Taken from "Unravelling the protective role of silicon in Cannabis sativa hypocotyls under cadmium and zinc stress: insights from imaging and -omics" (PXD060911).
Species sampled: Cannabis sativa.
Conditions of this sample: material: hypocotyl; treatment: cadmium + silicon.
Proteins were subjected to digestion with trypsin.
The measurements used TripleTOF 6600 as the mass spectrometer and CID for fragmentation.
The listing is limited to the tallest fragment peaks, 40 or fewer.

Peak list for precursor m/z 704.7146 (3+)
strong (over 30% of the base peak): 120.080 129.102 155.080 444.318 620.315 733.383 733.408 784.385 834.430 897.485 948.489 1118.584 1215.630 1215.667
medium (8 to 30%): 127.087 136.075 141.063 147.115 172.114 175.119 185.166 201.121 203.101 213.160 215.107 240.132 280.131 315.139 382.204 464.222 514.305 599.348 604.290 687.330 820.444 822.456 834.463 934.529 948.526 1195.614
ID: VTGANVQNIPGLNTLGVSMAR
Estimated probability: 0.99
Formula: C89H154N28O29S | Calculated monoisotopic mass: 2111.1157 Da | Share of listed intensity explained: 37% | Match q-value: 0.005 | Order not shown by the fragments: V1-T2, G3-N8, G11-L12, G16-V17, S18-A20
Ions assigned: y1 175.119, b2 201.121, b3-H2O 240.132, internal NIPG 382.204, y4 464.222, y6 620.315, y7 733.408, b8 784.385, y8 834.463, b9 897.485, y9 948.489, y11 1118.584, y12 1215.667